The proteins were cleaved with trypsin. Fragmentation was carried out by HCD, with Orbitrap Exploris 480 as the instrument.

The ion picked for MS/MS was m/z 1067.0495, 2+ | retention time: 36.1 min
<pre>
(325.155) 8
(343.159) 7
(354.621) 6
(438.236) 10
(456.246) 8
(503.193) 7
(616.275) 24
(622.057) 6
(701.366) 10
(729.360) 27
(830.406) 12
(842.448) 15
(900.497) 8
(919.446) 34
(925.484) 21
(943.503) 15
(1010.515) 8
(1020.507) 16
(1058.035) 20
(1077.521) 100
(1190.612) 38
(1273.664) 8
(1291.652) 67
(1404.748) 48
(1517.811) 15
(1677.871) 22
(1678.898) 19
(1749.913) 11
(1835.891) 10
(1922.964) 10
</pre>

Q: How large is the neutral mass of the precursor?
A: Using (m/z − 1.00728) × 2, the mass is 2132.084 Da.

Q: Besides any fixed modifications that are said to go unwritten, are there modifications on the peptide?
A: Yes, it is modified: carbamidomethylation on C6.

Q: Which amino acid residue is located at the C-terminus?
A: Arginine, symbol R.

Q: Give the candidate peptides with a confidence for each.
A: LPSSAC[Carbamidomethyl]ILTLGTPEEFLER 99%

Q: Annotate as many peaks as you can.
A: 919.446 y7; 1020.507 y8; 1077.521 y9; 1190.612 y10; 1291.652 y11; 1404.748 y12; 1517.811 y13; 1677.871 y14; 1835.891 y16; 1922.964 y17; 1010.515 y18^2+; 456.246 b5; 616.275 b6; 729.360 b7; 842.448 b8; 943.503 b9; 1273.664 y11-H2O; 438.236 b5-H2O; 925.484 b9-H2O; 701.366 a7; 1058.035 precursor-H2O^2+; 343.159 int(PSSA); 503.193 int(PSSAC[Carbamidomethyl])

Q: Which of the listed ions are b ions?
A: b5, b6, b7, b8 and b9.

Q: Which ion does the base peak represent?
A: m/z 1077.521 is assigned as y9, that is, the last 9 residues (GTPEEFLER), charge 1+.